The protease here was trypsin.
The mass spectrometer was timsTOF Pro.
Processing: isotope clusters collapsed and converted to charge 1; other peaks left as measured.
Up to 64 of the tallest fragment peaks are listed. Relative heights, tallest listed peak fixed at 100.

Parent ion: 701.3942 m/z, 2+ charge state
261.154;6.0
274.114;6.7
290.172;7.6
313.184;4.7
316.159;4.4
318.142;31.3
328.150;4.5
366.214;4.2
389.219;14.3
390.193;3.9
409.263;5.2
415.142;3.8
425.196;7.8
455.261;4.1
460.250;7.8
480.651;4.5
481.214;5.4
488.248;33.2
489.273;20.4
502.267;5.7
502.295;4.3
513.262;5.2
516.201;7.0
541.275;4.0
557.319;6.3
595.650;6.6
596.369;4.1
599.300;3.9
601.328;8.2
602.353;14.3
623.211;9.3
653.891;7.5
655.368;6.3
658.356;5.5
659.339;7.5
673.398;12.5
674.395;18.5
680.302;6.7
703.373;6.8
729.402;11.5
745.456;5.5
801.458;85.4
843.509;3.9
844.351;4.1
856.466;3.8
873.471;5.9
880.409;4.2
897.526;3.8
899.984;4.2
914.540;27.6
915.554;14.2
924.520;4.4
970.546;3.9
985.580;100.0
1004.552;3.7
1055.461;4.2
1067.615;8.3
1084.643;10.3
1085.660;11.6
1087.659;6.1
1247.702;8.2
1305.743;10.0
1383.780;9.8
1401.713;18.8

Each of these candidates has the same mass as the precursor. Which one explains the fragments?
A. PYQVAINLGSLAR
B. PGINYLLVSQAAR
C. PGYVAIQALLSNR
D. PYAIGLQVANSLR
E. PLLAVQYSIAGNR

Candidate C. The counts of b and y ions that match are 3 for A, 2 for B, 12 for C, 2 for D and 1 for E.

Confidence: firm, 99%
Fragment assignments: 313.184 (AIQ internal), 318.142 (b(3)), 460.250 (a(5)), 488.248 (b(5)), 489.273 (y(4)), 601.328 (b(6)), 602.353 (y(5)), 673.398 (y(6)), 729.402 (b(7)), 801.458 (y(7)), 897.526 (y(8)-NH3), 914.540 (y(8)), 985.580 (y(9)), 1067.615 (y(10)-NH3), 1084.643 (y(10)), 1247.702 (y(11))